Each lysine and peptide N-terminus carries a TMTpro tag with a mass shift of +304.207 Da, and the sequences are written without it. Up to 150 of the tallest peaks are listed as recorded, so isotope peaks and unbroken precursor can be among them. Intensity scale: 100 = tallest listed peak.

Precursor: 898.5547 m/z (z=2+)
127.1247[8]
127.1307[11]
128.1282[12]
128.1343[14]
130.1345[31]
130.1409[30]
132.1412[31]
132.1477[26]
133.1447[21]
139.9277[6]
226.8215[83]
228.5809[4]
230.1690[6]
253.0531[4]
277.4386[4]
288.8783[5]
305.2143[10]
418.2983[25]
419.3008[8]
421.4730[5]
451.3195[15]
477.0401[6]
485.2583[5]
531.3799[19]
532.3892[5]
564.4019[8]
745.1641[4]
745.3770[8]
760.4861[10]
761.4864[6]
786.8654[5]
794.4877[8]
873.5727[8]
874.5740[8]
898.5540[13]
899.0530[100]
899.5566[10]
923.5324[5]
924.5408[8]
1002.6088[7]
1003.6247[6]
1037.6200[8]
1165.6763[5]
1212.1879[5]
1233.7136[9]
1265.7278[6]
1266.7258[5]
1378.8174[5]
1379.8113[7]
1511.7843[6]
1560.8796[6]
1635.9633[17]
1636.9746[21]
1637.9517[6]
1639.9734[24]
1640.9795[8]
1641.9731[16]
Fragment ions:
mz,ion
451.3195,y1
564.4019,y2
794.4877,y4
923.5324,y5
1265.7278,y8
1378.8174,y9
418.2983,b1
531.3799,b2
760.4861,b4
873.5727,b5
1002.6088,b6
898.5540,p^2+
305.2143,intact tag
127.1247,reporter ion
127.1307,reporter ion
128.1282,reporter ion
128.1343,reporter ion
130.1345,reporter ion
130.1409,reporter ion
132.1412,reporter ion
132.1477,reporter ion
133.1447,reporter ion
419.3008,b1 M+1
761.4864,b4 M+1
874.5740,b5 M+1
1266.7258,y8 M+1
1379.8113,y9 M+1
First choice: LLTQLETELK (secure)
Calculated monoisotopic mass: 1795.0952 Da; Mass error: -0.2 ppm; Explained intensity: 47%; Taxon: Bdellovibrio bacteriovorus; Precursor neutral mass: 1795.095 Da; Stretches of unproven order: T3-Q4, T7-E8

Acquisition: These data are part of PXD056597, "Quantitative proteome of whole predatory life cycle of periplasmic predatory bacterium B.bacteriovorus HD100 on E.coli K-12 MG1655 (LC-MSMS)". Origin (species): Bdellovibrio bacteriovorus HD100. Sample details: strain: HD100 and K-12 MG1655; material: cell pellet; genotype: wild type; medium: Ca/HEPES buffer. Proteins were subjected to digestion with trypsin. Spectra were acquired on Orbitrap Fusion Lumos.